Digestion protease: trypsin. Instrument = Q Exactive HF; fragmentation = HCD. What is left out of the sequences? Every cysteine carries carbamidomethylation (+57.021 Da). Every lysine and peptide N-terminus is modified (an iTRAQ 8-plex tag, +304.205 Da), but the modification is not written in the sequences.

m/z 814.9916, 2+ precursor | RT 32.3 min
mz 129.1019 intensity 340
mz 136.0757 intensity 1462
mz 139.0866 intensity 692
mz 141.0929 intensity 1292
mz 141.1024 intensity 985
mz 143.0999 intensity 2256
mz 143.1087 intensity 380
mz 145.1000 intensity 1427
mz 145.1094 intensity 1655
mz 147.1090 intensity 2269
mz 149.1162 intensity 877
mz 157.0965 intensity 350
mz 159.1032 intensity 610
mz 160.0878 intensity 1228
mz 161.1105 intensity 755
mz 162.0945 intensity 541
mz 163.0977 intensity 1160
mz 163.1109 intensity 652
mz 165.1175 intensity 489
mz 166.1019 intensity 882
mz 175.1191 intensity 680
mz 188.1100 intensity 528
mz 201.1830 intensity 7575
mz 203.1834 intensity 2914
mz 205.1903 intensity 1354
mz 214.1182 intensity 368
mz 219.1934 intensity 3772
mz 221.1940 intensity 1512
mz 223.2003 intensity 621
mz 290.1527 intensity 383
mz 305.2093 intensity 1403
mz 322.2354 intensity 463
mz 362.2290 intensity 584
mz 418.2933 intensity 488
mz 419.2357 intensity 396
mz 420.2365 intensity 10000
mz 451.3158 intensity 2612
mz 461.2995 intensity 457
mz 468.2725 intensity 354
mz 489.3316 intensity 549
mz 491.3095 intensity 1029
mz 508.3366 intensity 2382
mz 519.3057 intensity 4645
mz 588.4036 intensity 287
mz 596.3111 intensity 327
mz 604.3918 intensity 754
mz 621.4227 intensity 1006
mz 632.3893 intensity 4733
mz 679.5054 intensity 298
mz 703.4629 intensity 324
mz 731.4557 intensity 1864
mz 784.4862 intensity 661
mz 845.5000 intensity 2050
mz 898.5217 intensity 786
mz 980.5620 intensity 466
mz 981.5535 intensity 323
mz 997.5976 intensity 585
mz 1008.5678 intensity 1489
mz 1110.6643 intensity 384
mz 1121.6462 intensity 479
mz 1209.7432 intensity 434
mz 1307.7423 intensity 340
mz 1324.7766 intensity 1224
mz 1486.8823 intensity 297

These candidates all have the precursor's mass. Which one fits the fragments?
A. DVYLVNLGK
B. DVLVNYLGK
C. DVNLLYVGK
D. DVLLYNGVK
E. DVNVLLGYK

DVLVNYLGK, option B.

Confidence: 99%
Identified fragments:
- 451.3158: y1 +K
- 508.3366: y2 +G
- 621.4227: y3 +L
- 784.4862: y4 +Y
- 898.5217: y5 +N
- 997.5976: y6 +V
- 1110.6643: y7 +L
- 1209.7432: y8 +V
- 420.2365: b1 +D
- 519.3057: b2 +V
- 632.3893: b3 +L
- 731.4557: b4 +V
- 845.5000: b5 +N
- 1008.5678: b6 +Y
- 1121.6462: b7 +L
- 980.5620: y6-NH3
- 491.3095: a2
- 604.3918: a3
- 703.4629: a4
- 214.1182: int. VN
- 136.0757: immonium Y
- 305.2093: whole tag